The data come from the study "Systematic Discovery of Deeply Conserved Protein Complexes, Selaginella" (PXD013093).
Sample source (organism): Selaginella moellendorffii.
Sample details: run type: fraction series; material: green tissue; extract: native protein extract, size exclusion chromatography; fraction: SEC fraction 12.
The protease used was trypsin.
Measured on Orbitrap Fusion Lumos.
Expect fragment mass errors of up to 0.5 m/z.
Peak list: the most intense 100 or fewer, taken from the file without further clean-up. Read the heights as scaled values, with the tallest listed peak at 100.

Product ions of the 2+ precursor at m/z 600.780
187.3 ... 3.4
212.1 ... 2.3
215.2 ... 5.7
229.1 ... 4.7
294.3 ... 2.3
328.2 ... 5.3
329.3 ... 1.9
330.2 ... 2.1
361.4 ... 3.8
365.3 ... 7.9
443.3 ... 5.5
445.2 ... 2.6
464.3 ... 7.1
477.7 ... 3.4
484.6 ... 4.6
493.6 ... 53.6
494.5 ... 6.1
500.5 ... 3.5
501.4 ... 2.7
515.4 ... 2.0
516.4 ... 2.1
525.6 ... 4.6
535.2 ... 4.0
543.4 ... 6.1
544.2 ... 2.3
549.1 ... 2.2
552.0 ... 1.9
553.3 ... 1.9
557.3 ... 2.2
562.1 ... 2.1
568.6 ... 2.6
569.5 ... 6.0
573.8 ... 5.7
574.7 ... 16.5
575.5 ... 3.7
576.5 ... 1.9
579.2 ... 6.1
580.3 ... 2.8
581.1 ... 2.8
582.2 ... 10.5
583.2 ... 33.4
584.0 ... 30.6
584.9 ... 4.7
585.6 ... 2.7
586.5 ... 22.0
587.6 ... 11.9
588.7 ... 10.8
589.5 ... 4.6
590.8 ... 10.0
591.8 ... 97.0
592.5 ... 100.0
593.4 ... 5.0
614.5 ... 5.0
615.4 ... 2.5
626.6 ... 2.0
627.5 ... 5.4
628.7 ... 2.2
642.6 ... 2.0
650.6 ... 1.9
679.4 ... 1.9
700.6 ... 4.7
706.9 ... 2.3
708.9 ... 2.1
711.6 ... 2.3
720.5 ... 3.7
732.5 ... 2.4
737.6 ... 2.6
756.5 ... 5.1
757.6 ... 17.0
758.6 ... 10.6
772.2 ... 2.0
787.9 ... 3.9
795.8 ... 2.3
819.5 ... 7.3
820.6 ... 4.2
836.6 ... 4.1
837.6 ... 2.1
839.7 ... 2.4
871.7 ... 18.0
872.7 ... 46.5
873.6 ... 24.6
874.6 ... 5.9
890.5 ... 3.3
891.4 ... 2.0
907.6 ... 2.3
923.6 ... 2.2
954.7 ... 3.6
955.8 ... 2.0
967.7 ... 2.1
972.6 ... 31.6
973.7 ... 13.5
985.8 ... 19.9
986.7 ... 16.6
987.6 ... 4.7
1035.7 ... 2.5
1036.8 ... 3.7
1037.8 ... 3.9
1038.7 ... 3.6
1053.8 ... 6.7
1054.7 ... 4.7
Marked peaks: b(2)-NH3 at 212.1; b(2) at 229.1; y(2) at 294.3; b(3) at 330.2; y(3) at 365.3; b(4) at 445.2; y(4) at 464.3; b(5)-NH3 at 557.3; precursor-H2O^2 at 591.8; y(5) at 627.5; y(5) isotope at 628.7; b(6)-NH3 at 720.5; y(6) at 756.5; b(7)-NH3 at 819.5; b(7)-NH3 isotope at 820.6; y(7) at 871.7; b(8)-NH3 at 890.5; b(8)-NH3 isotope at 891.4; b(8) at 907.6; y(8) at 972.6; y(8) isotope at 973.7
Match: NNTDEYVAFK
ID confidence: 99%
Competing matches: -
Calculated mass: 1199.5459 Da; Cleavages seen: 7 of 9; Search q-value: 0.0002